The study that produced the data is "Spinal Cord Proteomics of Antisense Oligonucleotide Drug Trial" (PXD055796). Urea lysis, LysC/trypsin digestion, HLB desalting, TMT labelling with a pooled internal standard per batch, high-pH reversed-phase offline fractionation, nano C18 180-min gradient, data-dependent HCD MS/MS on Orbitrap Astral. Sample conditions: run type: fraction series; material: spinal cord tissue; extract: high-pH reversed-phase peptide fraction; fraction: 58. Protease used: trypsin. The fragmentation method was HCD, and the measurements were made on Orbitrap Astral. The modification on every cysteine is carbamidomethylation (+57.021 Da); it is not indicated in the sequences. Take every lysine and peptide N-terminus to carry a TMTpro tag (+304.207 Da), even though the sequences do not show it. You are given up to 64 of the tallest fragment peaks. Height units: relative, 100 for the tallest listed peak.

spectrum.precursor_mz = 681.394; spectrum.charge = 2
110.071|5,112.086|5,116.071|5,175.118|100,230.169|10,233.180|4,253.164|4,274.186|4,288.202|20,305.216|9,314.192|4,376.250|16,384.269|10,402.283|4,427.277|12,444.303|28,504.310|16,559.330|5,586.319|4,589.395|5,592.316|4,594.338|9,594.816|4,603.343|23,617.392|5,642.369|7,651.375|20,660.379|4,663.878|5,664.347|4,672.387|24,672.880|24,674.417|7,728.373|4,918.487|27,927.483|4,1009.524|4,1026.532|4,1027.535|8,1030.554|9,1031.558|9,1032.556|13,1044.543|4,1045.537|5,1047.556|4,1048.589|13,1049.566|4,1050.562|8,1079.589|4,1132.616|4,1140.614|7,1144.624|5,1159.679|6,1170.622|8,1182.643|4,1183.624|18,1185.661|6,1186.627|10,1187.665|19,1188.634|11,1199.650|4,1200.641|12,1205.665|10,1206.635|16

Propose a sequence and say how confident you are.
1. AQLGEDIRR | high

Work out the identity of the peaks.
y1	175.118
y3	444.303
b6	918.487
p-H2O^2+	672.387
p-NH3^2+	672.880
b8	1187.665
b1	376.250
b2	504.310
y3-NH3	427.277
b7	1031.558
b8^2+	594.338
intact tag	305.216
b4	674.417
a8	1159.679
Imm-R-NH3	112.086
a3	589.395
y4	559.330
b3	617.392
y6-NH3	728.373
y2-NH3	314.192